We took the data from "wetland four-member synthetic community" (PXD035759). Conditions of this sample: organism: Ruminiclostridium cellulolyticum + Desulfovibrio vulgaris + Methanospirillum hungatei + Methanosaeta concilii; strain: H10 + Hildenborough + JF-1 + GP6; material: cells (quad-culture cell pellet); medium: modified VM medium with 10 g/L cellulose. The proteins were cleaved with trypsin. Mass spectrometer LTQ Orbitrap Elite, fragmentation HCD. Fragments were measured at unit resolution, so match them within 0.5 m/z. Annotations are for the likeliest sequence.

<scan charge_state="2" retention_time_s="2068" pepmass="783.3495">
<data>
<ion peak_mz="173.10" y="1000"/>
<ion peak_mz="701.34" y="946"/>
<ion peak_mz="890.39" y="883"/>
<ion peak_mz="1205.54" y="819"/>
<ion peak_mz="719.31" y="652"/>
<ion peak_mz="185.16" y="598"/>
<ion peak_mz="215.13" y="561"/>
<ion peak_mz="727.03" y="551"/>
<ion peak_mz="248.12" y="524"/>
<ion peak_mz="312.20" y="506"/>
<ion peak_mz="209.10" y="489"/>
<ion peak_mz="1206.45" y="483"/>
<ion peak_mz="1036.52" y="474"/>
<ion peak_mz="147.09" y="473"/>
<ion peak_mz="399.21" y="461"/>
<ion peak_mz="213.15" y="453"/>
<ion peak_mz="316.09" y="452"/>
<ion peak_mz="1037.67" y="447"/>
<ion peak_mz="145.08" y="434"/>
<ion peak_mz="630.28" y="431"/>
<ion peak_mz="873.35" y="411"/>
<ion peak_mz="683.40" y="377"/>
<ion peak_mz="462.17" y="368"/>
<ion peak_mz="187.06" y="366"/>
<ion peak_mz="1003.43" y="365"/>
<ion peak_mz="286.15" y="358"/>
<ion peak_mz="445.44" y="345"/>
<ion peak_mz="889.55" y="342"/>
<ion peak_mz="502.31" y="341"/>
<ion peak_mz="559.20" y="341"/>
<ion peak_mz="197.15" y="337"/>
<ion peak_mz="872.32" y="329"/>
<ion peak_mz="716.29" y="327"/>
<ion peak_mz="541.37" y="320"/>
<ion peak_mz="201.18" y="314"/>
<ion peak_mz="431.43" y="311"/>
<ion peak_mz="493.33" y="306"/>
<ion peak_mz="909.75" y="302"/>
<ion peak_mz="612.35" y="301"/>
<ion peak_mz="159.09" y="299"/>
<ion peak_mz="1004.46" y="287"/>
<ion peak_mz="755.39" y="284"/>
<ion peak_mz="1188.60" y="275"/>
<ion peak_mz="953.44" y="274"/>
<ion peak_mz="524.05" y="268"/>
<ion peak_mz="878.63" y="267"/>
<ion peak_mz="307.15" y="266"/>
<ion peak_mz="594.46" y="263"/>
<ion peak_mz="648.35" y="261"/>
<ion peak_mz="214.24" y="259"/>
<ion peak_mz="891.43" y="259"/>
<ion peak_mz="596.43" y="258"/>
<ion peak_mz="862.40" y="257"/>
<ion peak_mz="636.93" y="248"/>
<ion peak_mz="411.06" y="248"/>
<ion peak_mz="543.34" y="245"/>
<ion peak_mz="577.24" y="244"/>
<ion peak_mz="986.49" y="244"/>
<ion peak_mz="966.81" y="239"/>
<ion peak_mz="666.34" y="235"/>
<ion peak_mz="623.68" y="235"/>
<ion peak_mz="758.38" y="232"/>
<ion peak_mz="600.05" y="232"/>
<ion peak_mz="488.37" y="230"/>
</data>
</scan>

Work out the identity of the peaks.
147.09 (y2); 248.12 (y3); 159.09 (b2); 462.17 (b5); 577.24 (b6); 648.35 (b7); 719.31 (b8); 890.39 (b10); 1003.43 (b11); 1205.54 (b13); 559.20 (b6-H2O); 630.28 (b7-H2O); 758.38 (b9-H2O); 872.32 (b10-H2O); 986.49 (b11-NH3); 862.40 (a10); 891.43 (b10+i); 1004.46 (b11+i); 1206.45 (b13+i)

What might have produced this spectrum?
TGTSDDAAGNLSDLTAG
Estimated confidence: confident, 99%

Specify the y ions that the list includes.
y2 and y3.

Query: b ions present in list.
b2, b5, b6, b7, b8, b10, b11 and b13.

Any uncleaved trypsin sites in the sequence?
Zero missed sites.